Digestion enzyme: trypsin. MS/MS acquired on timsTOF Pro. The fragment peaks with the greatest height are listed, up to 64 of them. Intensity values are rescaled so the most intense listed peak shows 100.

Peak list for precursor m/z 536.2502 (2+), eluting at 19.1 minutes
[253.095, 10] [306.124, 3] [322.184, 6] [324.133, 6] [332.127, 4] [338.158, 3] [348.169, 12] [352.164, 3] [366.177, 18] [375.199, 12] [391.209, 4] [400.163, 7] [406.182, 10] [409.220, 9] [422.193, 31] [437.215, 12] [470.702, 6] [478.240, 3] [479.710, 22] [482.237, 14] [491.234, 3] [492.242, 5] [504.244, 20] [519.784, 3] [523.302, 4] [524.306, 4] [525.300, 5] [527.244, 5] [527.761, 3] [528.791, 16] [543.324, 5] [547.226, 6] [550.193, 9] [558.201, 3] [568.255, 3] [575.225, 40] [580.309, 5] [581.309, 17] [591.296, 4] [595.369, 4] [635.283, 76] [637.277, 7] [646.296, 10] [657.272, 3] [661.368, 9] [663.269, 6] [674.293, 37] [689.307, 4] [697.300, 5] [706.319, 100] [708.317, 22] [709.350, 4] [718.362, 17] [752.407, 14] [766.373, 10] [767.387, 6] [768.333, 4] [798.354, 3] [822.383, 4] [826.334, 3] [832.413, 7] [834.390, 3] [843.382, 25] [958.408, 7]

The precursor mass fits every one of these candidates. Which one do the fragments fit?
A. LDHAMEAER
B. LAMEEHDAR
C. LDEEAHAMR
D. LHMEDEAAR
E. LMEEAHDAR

LDHAMEAER, choice A. Matched ions (b and y): 13 for A, 3 for B, 4 for C, 3 for D and 3 for E.

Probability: 99%
Peak identities: 253.10 [int. DH] | 324.13 [int. DHA] | 332.13 [int. AME] | 348.17 [b3-H2O] | 366.18 [b3] | 375.20 [y3] | 409.22 [a4] | 422.19 [y7++] | 437.22 [b4] | 470.70 [y8-H2O++] | 479.71 [y8++] | 504.24 [y4] | 527.24 [prec-H2O++] | 568.26 [b5] | 635.28 [y5] | 697.30 [b6] | 706.32 [y6] | 768.33 [b7] | 843.38 [y7] | 958.41 [y8]